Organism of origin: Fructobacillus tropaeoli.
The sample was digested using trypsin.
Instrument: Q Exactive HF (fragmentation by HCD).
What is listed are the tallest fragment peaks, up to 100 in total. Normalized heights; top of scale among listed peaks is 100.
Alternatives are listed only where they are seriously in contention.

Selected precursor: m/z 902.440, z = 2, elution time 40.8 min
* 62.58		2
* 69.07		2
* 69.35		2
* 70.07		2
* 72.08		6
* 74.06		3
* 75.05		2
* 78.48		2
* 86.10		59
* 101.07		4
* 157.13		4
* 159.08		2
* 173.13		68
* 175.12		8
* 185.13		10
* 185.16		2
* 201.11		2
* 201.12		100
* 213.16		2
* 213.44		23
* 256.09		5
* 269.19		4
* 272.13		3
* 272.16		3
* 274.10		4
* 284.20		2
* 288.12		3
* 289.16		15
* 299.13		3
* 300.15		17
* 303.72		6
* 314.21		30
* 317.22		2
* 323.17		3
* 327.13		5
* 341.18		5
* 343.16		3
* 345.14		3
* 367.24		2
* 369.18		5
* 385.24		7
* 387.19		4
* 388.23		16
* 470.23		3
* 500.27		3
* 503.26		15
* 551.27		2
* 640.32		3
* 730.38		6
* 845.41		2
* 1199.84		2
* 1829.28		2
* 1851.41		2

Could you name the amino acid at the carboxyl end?
R, arginine.

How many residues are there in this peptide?
Residues: 17.

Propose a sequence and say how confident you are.
* TVIADSAETADNIDVNR - 99%

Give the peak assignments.
y(1) = 175.12; y(2) = 289.16; y(3) = 388.23; y(4) = 503.26; y(6) = 730.38; y(7) = 845.41; b(2) = 201.12; b(3) = 314.21; b(4) = 385.24; b(5) = 500.27; y(2)-NH3 = 272.13; b(7)-H2O = 640.32; a(1) = 74.06; a(2) = 173.13; int. IA-CO = 157.13; int. SA = 159.08; int. IA = 185.13; int. VI-CO = 185.16; int. VI = 213.16; int. ADS-H2O = 256.09; int. ADS = 274.10; int. VIA = 284.20; int. SAE = 288.12; int. IAD = 300.15; int. DNI = 343.16; int. ADSA = 345.14; int. IADS = 387.19; imm. V = 72.08; imm. L/I = 86.10

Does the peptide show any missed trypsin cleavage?
None.